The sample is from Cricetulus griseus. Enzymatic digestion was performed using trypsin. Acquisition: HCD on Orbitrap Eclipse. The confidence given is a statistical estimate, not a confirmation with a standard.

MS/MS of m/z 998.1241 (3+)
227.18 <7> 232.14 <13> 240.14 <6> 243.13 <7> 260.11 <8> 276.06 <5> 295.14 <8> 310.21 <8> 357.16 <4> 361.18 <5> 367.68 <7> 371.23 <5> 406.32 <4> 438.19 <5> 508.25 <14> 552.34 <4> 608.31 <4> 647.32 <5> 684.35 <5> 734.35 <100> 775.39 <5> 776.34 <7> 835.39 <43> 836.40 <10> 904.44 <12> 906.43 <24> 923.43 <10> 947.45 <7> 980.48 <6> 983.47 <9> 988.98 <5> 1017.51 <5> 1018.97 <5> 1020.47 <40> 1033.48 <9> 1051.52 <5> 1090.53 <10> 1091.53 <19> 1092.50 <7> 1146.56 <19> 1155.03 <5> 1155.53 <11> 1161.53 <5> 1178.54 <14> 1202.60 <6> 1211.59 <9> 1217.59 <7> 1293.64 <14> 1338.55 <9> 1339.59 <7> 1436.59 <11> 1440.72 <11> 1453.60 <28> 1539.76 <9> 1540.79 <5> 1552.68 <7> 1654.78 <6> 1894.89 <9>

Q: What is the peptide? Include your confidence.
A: LEKPSEGYLEFFVDC(+57.02)SANATPEFEGR
Est. probability: 99%
Not ruled out: none

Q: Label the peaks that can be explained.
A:
232.14 → y2+
361.18 → y3+
508.25 → y4+
734.35 → y6+
367.68 → y6++
835.39 → y7+
906.43 → y8+
1020.47 → y9+
1091.53 → y10+
1178.54 → y11+
1338.55 → y12+
1453.60 → y13+
1552.68 → y14+
1155.03 → y20++
243.13 → b2+
371.23 → b3+
684.35 → b6+
904.44 → b8+
1017.51 → b9+
1146.56 → b10+
1293.64 → b11+
647.32 → b11++
1440.72 → b12+
1539.76 → b13+
1654.78 → b14+
1161.53 → y11-NH3+
1436.59 → y13-NH3+
276.06 → DC(+57.02) internal
295.14 → FF internal
1155.53 → y20++ isotope

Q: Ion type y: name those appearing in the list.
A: y2, y3, y4, y6, y7, y8, y9, y10, y11, y12, y13, y14 and y20.

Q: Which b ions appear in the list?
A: b2, b3, b6, b8, b9, b10, b11, b12, b13 and b14.

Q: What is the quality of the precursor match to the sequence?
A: The calculated value is m/z 998.1272, and the resulting error is -3.1 ppm.